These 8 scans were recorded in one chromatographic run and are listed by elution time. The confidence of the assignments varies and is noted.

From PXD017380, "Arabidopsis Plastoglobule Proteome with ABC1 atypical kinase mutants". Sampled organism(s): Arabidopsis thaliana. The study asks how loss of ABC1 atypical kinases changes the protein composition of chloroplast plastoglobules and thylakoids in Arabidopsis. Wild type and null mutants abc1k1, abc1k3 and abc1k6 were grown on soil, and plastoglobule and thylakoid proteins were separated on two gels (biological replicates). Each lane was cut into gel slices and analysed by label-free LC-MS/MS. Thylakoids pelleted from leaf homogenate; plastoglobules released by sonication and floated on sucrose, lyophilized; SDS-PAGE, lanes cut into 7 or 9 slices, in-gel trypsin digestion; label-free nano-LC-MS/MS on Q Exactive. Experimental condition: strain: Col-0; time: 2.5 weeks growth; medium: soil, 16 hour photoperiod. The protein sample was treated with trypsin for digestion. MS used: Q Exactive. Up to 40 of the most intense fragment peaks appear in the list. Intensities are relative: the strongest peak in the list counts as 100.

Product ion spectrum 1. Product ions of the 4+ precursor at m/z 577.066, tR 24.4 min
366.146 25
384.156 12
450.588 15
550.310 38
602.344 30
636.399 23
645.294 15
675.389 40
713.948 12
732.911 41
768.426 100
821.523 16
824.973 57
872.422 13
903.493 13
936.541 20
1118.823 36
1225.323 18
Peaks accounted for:
- y14^2, 768.426
- y15^2, 824.973
- y13^2, 732.911
- y12^2, 675.389
- y15^3, 550.310
- y17^3, 602.344
- y5, 636.399
- y8, 936.541
- y7, 821.523
- y12^3, 450.588
- b4-H2O, 384.156
Plausible peptides:
  EGQSVGVIADGIDKN(+0.98)GKPHKVR [85%]
Modified residues: deamidation on N15
Elemental formula: C98H165N31O33
Monoisotopic mass: 2304.2186 Da
Share of listed intensity explained: 75%
Bond coverage: 8 of 21
Precursor neutral mass: 2304.235 Da

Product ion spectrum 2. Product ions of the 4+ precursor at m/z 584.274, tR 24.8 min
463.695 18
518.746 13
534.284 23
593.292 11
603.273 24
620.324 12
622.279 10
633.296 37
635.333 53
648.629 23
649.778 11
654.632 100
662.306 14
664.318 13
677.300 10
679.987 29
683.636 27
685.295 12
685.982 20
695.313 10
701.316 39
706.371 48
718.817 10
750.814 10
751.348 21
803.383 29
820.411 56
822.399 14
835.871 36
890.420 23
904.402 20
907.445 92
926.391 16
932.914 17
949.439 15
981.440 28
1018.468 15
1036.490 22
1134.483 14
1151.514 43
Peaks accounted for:
- y18^3, 654.632
- y8, 907.445
- y7, 820.411
- y5, 635.333
- y6, 706.371
- y10, 1151.514
- y15^2, 835.871
- y7-NH3, 803.383
- y18^2, 981.440
- y19^3, 683.636
- y16^3, 603.273
- y4, 534.284
- y8-NH3, 890.420
- y9, 1036.490
- y16^2, 904.402
- y17^2, 932.914
- y9-H2O, 1018.468
- y18-CH4SO^2, 949.439
- y10-NH3, 1134.483
- y9^2, 518.746
- y17^3, 622.279
- y12^2, 677.300
- y13-CH4SO^2, 718.817
- y13^2, 750.814
Plausible peptides:
  TIASPGHGIM(+15.99)AMDESNATC(+57.02)GK(+14.02)R [45%]
  TIASPGHGIMAM(+15.99)DESNATC(+57.02)GK(+14.02)R [40%]
The fragments leave the site open.
Precursor neutral mass: 2333.067 Da

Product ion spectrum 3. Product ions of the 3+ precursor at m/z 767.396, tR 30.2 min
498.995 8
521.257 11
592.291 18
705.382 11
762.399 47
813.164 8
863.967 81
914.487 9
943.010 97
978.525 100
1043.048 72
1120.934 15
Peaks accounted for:
- y19^2, 978.525
- y18^2, 943.010
- y16^2, 863.967
- y20^2, 1043.048
- y7, 762.399
- y5, 592.291
- y4, 521.257
- y6, 705.382
- y17^2, 914.487
Plausible peptides:
  TNEAGTPLRAPTTEVGLATAC(+57.02)R(+14.02) [40%]
Precursor neutral mass: 2299.166 Da

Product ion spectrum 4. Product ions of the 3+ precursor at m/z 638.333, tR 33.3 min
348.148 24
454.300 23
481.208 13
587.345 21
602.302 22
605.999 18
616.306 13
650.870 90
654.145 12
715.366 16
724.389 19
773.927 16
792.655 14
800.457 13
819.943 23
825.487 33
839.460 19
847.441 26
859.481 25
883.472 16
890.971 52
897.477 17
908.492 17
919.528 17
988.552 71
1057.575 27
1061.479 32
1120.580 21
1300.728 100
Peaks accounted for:
- y12, 1300.728
- y12^2, 650.870
- y9, 988.552
- y16^2, 890.971
- y8, 825.487
- y15^2, 847.441
- y4, 454.300
- y13^2, 724.389
- y14^2, 773.927
Plausible peptides:
  MSFVM(+15.99)PSKYGSNLPLPK with an M+1 precursor [98%]
Modified residues: oxidation on M5
Elemental formula: C87H138N20O24S2
Monoisotopic mass: 1910.9634 Da
Share of listed intensity explained: 53%
Bond coverage: 8 of 16
Precursor neutral mass: 1911.977 Da (M+1 peak)

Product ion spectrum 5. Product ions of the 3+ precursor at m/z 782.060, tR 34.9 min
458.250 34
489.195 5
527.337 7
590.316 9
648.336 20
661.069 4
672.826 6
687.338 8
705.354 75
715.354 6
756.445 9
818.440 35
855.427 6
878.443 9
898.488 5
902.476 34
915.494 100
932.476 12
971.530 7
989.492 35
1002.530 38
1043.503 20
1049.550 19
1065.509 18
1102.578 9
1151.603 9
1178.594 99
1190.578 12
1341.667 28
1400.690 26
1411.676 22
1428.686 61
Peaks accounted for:
- y11, 915.494
- b10, 1178.594
- y9, 705.354
- b12, 1428.686
- y12, 1002.530
- y10, 818.440
- b8, 902.476
- y11^2, 458.250
- b11, 1341.667
- a12, 1400.690
- b12-NH3, 1411.676
- y8, 648.336
- b9, 1049.550
- y9-H2O, 687.338
- b5, 527.337
Plausible peptides:
  LGISRYPDFEYSPLGGSGAGTAK with an M+1 precursor [90%]
Modified residues: none
Elemental formula: C105H159N27O34
Monoisotopic mass: 2342.1543 Da
Share of listed intensity explained: 77%
Bond coverage: 9 of 22
Precursor neutral mass: 2343.158 Da (M+1 peak)

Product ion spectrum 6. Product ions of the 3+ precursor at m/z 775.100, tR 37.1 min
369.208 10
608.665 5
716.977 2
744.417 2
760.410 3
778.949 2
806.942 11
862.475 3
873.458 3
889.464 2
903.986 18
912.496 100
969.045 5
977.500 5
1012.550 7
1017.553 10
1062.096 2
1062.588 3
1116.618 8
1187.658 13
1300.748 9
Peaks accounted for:
- y18^2, 912.496
- y18-NH3^2, 903.986
- y11, 1187.658
- y16^2, 806.942
- y9, 1017.553
- b4-H2O, 369.208
- y12, 1300.748
- y10, 1116.618
- y20^2, 1012.550
- y19^2, 969.045
- y7, 760.410
- y21^2, 1062.096
- y8, 889.464
Plausible peptides:
  TVVSIPNGPSALAVKEAAW(+15.99)GLAR [65%]
Precursor neutral mass: 2322.278 Da

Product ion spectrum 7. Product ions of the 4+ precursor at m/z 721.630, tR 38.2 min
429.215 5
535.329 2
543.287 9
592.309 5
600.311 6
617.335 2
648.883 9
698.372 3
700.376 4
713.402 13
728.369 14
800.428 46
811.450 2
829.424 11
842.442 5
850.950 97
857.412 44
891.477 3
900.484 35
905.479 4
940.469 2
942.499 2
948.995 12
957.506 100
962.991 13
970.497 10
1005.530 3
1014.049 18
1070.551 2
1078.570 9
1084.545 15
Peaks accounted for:
- y16^2, 957.506
- y14^2, 850.950
- y13^2, 800.428
- b8, 857.412
- y15^2, 900.484
- y17^2, 1014.049
- b10, 1084.545
- b7, 728.369
- y12^2, 713.402
- y16-NH3^2, 948.995
- a8, 829.424
- b9, 970.497
- y18^2, 1078.570
- y11^2, 648.883
- b5, 543.287
- b6, 600.311
- y14-NH3^2, 842.442
- b8^2, 429.215
- b11^2, 592.309
- a7, 700.376
- y17-NH3^2, 1005.530
- y15-H2O^2, 891.477
- y6-NH3, 698.372
- a9, 942.499
- y7-NH3, 811.450
Plausible peptides:
  GRDTLGQEINVTC(+71.04)EVQQLLGNNRVR [40%]
Precursor neutral mass: 2882.491 Da

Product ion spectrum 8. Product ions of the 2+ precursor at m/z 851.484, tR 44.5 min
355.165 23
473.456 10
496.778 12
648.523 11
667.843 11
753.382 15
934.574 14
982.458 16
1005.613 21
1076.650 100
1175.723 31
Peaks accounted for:
- y9, 1076.650
- y10, 1175.723
- y8, 1005.613
- y7, 934.574
Plausible peptides:
  ATPEQVAAYTLK(+27.99)LLR [25%]
  ATPEQVAAYT(+27.99)LKLLR [10%]
The fragments leave the site open.
Precursor neutral mass: 1700.953 Da